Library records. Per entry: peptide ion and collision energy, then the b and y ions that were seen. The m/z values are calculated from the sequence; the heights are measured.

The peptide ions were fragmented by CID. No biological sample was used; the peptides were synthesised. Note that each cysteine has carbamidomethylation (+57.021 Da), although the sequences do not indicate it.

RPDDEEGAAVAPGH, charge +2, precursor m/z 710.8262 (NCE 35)
213.10	3 <y2>
254.16	3 <b2>
310.15	33 <y3>
369.19	4 <b3>
381.19	11 <y4>
480.26	4 <y5>
484.22	6 <b4>
520.74	3 <b10(2+)>
551.29	3 <y6>
556.25	2 <b11(2+)>
584.25	2 <y12(2+)>
604.78	2 <b12(2+)>
613.26	4 <b5>
622.33	1 <y7>
679.35	12 <y8>
742.30	2 <b6>
870.36	4 <b8>
937.44	4 <y10>
941.40	5 <b9>
1040.46	27 <b10>
1052.46	2 <y11>
1111.50	100 <b11>
1167.49	6 <y12>
1265.58	9 <b13>

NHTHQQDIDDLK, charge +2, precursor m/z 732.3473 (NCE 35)
252.11	29 <b2>
260.20	39 <y2>
353.16	11 <b3>
375.22	25 <y3>
431.18	11 <b7(2+)>
487.74	11 <y8(2+)>
490.22	29 <b4>
545.24	7 <b9(2+)>
556.27	11 <y9(2+)>
602.75	39 <b10(2+)>
603.33	86 <y5>
606.80	21 <y10(2+)>
618.27	39 <b5>
659.29	57 <b11(2+)>
675.33	54 <y11(2+)>
718.36	25 <y6>
746.33	7 <b6>
846.42	21 <y7>
861.36	50 <b7>
974.48	50 <y8>
1089.47	29 <b9>
1111.54	71 <y9>
1204.50	100 <b10>
1212.59	68 <y10>
1317.58	46 <b11>

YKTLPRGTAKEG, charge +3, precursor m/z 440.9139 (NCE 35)
292.17	15 <b2>
380.23	1 <b6(2+)>
393.21	2 <b3>
404.21	5 <y4>
408.74	12 <b7(2+)>
464.76	14 <y9(2+)>
494.78	2 <b9(2+)>
506.30	7 <b4>
515.29	100 <y10(2+)>
558.83	9 <b10(2+)>
562.28	1 <y6>
579.34	10 <y11(2+)>
603.35	1 <b5>
815.44	3 <y8>
816.47	2 <b7>

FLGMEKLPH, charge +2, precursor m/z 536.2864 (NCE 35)
156.08	6 <y1>
253.13	21 <y2>
261.16	14 <b2>
312.18	2 <y5(2+)>
318.18	15 <b3>
366.21	7 <y3>
377.70	3 <y6(2+)>
406.21	80 <y7(2+)>
410.23	1 <b7(2+)>
449.22	3 <b4>
458.75	5 <b8(2+)>
462.75	29 <y8(2+)>
494.31	19 <y4>
578.26	6 <b5>
623.35	26 <y5>
706.36	7 <b6>
754.39	12 <y6>
811.41	100 <y7>
819.44	32 <b7>
916.50	19 <b8>
924.50	4 <y8>

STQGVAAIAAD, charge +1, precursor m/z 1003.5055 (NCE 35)
473.24	2 <b5>
531.28	5 <y6>
544.27	5 <b6>
615.31	21 <b7>
687.37	3 <y8>
728.39	74 <b8>
799.43	68 <b9>
815.43	5 <y9>
870.47	100 <b10>

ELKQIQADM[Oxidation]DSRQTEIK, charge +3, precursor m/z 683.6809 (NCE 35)
260.20	31 <y2>
370.72	3 <b6(2+)>
371.23	3 <b3>
431.24	64 <y7(2+)>
463.75	8 <b8(2+)>
499.29	6 <b4>
562.27	56 <y9(2+)>
594.78	14 <b10(2+)>
612.37	3 <b5>
618.35	3 <y5>
619.79	17 <y10(2+)>
638.30	6 <b11(2+)>
655.31	31 <y11(2+)>
719.34	50 <y12(2+)>
774.45	8 <y6>
775.88	100 <y13(2+)>
830.90	36 <b14(2+)>
839.91	94 <y14(2+)>
861.48	6 <y7>
895.42	36 <b15(2+)>
903.95	14 <y15(2+)>
926.49	6 <b8>
951.96	8 <b16(2+)>
1188.56	6 <b10>

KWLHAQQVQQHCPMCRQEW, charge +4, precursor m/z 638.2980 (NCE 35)
205.10	4 <y1>
283.17	3 <b4(2+)>
298.16	5 <b7(3+)>
315.18	3 <b2>
318.68	3 <b5(2+)>
382.71	9 <b6(2+)>
428.27	3 <b3>
446.74	11 <b7(2+)>
455.19	2 <y6(2+)>
462.20	26 <y3>
496.28	12 <b8(2+)>
503.72	35 <y7(2+)>
515.59	78 <b12(3+)>
520.55	2 <y11(3+)>
547.94	8 <b13(3+)>
553.57	2 <y12(3+)>
560.31	9 <b9(2+)>
565.32	17 <b4>
583.73	36 <y8(2+)>
591.62	4 <b14(3+)>
596.26	2 <y13(3+)>
618.30	8 <y4>
624.34	10 <b10(2+)>
644.96	2 <b15(3+)>
652.26	7 <y9(2+)>
662.62	8 <y15(3+)>
692.87	33 <b11(2+)>
697.00	5 <b16(3+)>
708.31	11 <y16(3+)>
716.29	4 <y10(2+)>
739.68	16 <b17(3+)>
746.00	23 <y17(3+)>
764.42	13 <b6>
772.88	23 <b12(2+)>
778.33	17 <y5>
780.32	15 <y11(2+)>
782.70	41 <b18(3+)>
808.03	100 <y18(3+)>
821.41	3 <b13(2+)>
829.85	33 <y12(2+)>
886.93	4 <b14(2+)>
892.48	4 <b7>
893.88	33 <y13(2+)>
909.37	5 <y6>
957.91	5 <y14(2+)>
991.55	3 <b8>
993.43	14 <y15(2+)>
1006.42	79 <y7>
1061.96	6 <y16(2+)>
1119.61	2 <b9>
1166.45	10 <y8>
1247.66	1 <b10>

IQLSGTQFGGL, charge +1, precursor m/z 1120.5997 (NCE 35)
355.23	2 <b3>
393.21	4 <y4>
521.27	17 <y5>
600.34	5 <b6>
622.32	8 <y6>
679.34	14 <y7>
728.39	40 <b7>
766.37	44 <y8>
875.46	72 <b8>
879.46	100 <y9>
932.48	27 <b9>
989.51	81 <b10>
1007.52	12 <y10>

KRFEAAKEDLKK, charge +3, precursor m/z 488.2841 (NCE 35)
147.11	5 <y1>
275.21	2 <y2>
316.68	1 <b5(2+)>
352.20	2 <b6(2+)>
380.73	5 <y6(2+)>
388.29	21 <y3>
416.25	28 <y7(2+)>
432.27	1 <b3>
451.77	20 <y8(2+)>
480.77	8 <b8(2+)>
503.32	5 <y4>
516.29	1 <y9(2+)>
538.28	81 <b9(2+)>
561.31	13 <b4>
589.82	2 <y10(2+)>
594.82	46 <b10(2+)>
632.36	18 <y5>
658.87	100 <b11(2+)>
667.88	33 <y11(2+)>
703.39	16 <b6>
760.46	2 <y6>
831.49	3 <y7>
960.53	1 <b8>
1075.55	4 <b9>
1188.64	2 <b10>

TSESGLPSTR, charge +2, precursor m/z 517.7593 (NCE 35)
189.09	5 <b2>
318.13	4 <b3>
359.20	1 <y7(2+)>
363.20	2 <y3>
405.16	9 <b4>
423.72	8 <y8(2+)>
460.25	100 <y4>
462.18	4 <b5>
467.24	2 <y9(2+)>
573.34	9 <y5>
575.27	34 <b6>
630.36	22 <y6>
672.32	1 <b7>
717.39	27 <y7>
846.43	20 <y8>

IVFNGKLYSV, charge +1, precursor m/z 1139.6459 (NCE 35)
474.27	4 <b4>
531.29	7 <b5>
609.36	5 <y5>
659.39	25 <b6>
666.38	10 <y6>
772.47	80 <b7>
780.43	8 <y7>
927.49	25 <y8>
935.53	100 <b8>
1022.57	43 <b9>

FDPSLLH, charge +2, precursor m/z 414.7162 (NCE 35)
156.08	2 <y1>
235.14	19 <y4(2+)>
263.10	62 <b2>
283.67	80 <y5(2+)>
469.28	2 <y4>
566.33	100 <y5>
681.36	2 <y6>

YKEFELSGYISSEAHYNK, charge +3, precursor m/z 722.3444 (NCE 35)
211.11	1 <b3(2+)>
261.16	5 <y2>
284.64	1 <b4(2+)>
292.17	9 <b2>
316.66	4 <y5(2+)>
381.18	1 <y6(2+)>
405.71	2 <b6(2+)>
421.21	13 <b3>
424.22	9 <y3>
449.22	2 <b7(2+)>
468.21	10 <y8(2+)>
524.76	3 <y9(2+)>
559.26	16 <b9(2+)>
561.28	9 <y4>
568.28	6 <b4>
606.29	8 <y10(2+)>
615.81	10 <b10(2+)>
632.32	14 <y5>
634.80	5 <y11(2+)>
659.32	5 <b11(2+)>
678.31	16 <y12(2+)>
697.32	15 <b5>
702.84	11 <b12(2+)>
734.86	6 <y13(2+)>
761.36	10 <y6>
767.36	4 <b13(2+)>
799.38	35 <y14(2+)>
802.88	5 <b14(2+)>
810.40	6 <b6>
848.39	16 <y7>
871.41	16 <b15(2+)>
872.91	26 <y15(2+)>
935.42	36 <y8>
937.43	100 <y16(2+)>
952.94	6 <b16(2+)>
954.46	6 <b8>
1001.48	8 <y17(2+)>
1009.96	3 <b17(2+)>
1048.51	14 <y9>
1117.52	15 <b9>
1211.57	5 <y10>
1230.60	3 <b10>
1268.59	3 <y11>
1317.64	3 <b11>
1355.62	2 <y12>

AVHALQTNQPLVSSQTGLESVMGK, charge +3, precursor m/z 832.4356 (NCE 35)
261.14	1 <y5(2+)>
310.68	5 <b6(2+)>
325.66	2 <y6(2+)>
335.17	14 <y3>
361.20	2 <b7(2+)>
379.21	5 <b4>
382.20	2 <y7(2+)>
410.72	1 <y8(2+)>
418.22	8 <b8(2+)>
434.24	9 <y4>
461.24	3 <y9(2+)>
482.25	11 <b9(2+)>
492.29	5 <b5>
521.28	17 <y5>
525.27	4 <y10(2+)>
530.78	3 <b10(2+)>
568.78	7 <y11(2+)>
587.32	11 <b11(2+)>
612.30	7 <y12(2+)>
620.35	10 <b6>
636.86	53 <b12(2+)>
650.32	19 <y6>
661.83	6 <y13(2+)>
680.37	23 <b13(2+)>
718.38	5 <y14(2+)>
721.40	11 <b7>
723.89	15 <b14(2+)>
763.40	12 <y7>
766.90	40 <y15(2+)>
787.92	12 <b15(2+)>
820.42	100 <y8>
838.44	3 <b16(2+)>
866.95	10 <b17(2+)>
887.95	7 <y17(2+)>
921.47	41 <y9>
923.49	14 <b18(2+)>
938.48	2 <y18(2+)>
963.50	28 <b9>
988.02	31 <b19(2+)>
1002.51	4 <y19(2+)>
1031.53	19 <b20(2+)>
1049.53	18 <y10>
1059.05	4 <y20(2+)>
1060.55	5 <b10>
1081.07	33 <b21(2+)>
1094.57	5 <y21(2+)>
1136.56	18 <y11>
1146.59	41 <b22(2+)>
1163.10	6 <y22(2+)>
1173.64	10 <b11>
1175.10	11 <b23(2+)>
1212.63	2 <y23(2+)>
1223.59	50 <y12>
1272.71	11 <b12>
1322.66	12 <y13>
1359.74	2 <b13>
1446.77	1 <b14>
1532.80	5 <y15>